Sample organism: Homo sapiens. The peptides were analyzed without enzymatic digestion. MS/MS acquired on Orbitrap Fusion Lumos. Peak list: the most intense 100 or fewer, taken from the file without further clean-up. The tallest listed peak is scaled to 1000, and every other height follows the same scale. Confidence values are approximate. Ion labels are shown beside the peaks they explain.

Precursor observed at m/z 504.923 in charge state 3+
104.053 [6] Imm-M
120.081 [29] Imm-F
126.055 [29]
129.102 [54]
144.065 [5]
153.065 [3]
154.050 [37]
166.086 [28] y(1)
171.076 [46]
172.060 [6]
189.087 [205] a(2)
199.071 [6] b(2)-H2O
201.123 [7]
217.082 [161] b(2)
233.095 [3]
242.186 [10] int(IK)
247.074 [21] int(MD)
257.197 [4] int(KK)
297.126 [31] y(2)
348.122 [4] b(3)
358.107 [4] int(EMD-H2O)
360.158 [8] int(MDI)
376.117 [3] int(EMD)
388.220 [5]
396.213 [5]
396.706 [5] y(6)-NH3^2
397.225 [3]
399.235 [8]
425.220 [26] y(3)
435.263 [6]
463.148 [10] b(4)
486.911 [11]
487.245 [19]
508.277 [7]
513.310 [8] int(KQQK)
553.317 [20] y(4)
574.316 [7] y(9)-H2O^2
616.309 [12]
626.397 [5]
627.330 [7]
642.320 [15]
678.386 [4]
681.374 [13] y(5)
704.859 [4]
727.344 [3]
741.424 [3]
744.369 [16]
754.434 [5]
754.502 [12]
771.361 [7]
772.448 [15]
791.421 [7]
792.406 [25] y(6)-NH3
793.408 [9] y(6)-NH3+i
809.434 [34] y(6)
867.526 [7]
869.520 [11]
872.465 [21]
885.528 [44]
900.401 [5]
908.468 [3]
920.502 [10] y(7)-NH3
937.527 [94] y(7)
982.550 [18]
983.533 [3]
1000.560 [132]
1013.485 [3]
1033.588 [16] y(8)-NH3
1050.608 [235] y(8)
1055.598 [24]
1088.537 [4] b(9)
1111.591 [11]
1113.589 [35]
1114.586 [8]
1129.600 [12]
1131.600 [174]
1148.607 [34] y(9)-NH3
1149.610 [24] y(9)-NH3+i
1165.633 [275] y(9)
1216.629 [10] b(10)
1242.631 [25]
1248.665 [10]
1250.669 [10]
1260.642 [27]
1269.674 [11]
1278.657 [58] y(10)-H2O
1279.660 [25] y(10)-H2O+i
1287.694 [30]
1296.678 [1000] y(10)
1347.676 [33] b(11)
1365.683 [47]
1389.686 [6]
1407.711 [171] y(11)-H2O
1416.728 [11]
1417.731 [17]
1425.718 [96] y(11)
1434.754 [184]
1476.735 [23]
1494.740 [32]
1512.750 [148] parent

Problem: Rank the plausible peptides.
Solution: SEMDIKQQKKMF 0.99

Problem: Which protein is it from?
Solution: UDP-N-acetylglucosamine transferase subunit ALG13 (ALG13, Q9NP73), residues 579 to 590.

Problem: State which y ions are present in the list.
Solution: y1, y2, y3, y4, y5, y6, y7, y8, y9, y10 and y11.